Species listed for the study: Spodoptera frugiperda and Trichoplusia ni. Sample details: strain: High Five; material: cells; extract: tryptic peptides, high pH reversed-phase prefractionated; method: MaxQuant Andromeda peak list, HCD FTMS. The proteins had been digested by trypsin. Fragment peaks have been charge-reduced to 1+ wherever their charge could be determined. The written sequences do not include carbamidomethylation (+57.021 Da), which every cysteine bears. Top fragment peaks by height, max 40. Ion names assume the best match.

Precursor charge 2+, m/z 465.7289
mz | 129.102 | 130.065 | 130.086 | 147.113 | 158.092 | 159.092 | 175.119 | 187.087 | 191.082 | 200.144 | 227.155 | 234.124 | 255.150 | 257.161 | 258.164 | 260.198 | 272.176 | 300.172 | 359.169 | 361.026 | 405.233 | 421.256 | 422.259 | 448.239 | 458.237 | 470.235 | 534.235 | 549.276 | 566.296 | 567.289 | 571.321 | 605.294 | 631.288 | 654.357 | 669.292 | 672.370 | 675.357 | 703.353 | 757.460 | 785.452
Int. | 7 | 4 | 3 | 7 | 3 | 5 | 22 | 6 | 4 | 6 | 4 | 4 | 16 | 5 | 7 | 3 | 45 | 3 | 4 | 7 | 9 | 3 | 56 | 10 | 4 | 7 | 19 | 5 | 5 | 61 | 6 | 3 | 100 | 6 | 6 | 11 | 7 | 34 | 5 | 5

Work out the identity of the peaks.
175.119  y1
534.235  y4
631.288  y5
300.172  b2
158.092  y1-NH3
470.235  y4-CH4SO
567.289  y5-CH4SO
272.176  a2
159.092  imm W

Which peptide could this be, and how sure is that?
WIPPM(+15.99)DR (prob. 90%)

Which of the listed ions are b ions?
b2.

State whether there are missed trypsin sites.
No.

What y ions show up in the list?
y1, y4 and y5.

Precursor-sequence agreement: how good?
The expected m/z is 465.7287, making the error +0.3 ppm.